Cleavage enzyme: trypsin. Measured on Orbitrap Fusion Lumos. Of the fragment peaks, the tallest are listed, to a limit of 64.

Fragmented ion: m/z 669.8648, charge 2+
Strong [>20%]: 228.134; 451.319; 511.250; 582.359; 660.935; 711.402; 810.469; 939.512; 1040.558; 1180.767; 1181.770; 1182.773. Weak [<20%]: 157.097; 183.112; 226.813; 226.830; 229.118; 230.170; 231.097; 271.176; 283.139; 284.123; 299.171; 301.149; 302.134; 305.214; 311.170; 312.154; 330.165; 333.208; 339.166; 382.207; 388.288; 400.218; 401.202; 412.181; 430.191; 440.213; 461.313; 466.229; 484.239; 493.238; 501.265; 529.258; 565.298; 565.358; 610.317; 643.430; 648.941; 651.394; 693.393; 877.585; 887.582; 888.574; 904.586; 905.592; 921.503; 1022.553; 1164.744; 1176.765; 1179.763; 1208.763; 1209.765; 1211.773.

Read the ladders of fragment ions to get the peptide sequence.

The precursor, m/z 669.8648 with charge state 2+, has neutral mass 1337.715 Da.

y fragments, read from the C-terminus, starting with one water and one proton (19.018):
y1 451.319: +432.301 = K(+304.21)
y2 582.359: +131.040 = M
y3 711.402: +129.043 = E
y4 810.469: +99.067 = V
y5 939.512: +129.043 = E
y6 1040.558: +101.046 = T
The last y ion falls 298.16 short of MH+, which corresponds to a gap (residues unknown)

b ladder, read from the N-terminal end, beginning with a proton (1.007):
b ion 157.097: +156.090 = a gap, perhaps R, or G + V
b ion 228.134: +71.037 = A
b ion 299.171: +71.037 = A
b ion 400.218: +101.047 = T
b ion 529.258: +129.040 = E

Reading, N- to C-terminus: (156.090 Da)AATEVEMK[TMTpro] (unresolved stretches are given as masses).

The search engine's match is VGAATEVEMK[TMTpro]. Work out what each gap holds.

156.090 = VG (calculated 156.090)
Whole peptide: calculated 1337.719 Da, measured 1337.715.

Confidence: 99%
Annotated peaks:
m/z 157.097: b2
m/z 228.134: b3
m/z 229.118: internal EV
m/z 231.097: internal TE
m/z 271.176: a4
m/z 284.123: internal ATE-H2O
m/z 299.171: b4
m/z 301.149: internal GAAT
m/z 302.134: internal ATE
m/z 305.214: cleaved tag
m/z 312.154: internal TEV-H2O
m/z 330.165: internal TEV
m/z 382.207: b5-H2O
m/z 400.218: b5
m/z 401.202: internal ATEV
m/z 451.319: y1
m/z 501.265: a6
m/z 511.250: b6-H2O
m/z 529.258: b6
m/z 582.359: y2
m/z 610.317: b7-H2O
m/z 693.393: y3-H2O
m/z 711.402: y3
m/z 810.469: y4
m/z 921.503: y5-H2O
m/z 939.512: y5
m/z 1022.553: y6-H2O
m/z 1040.558: y6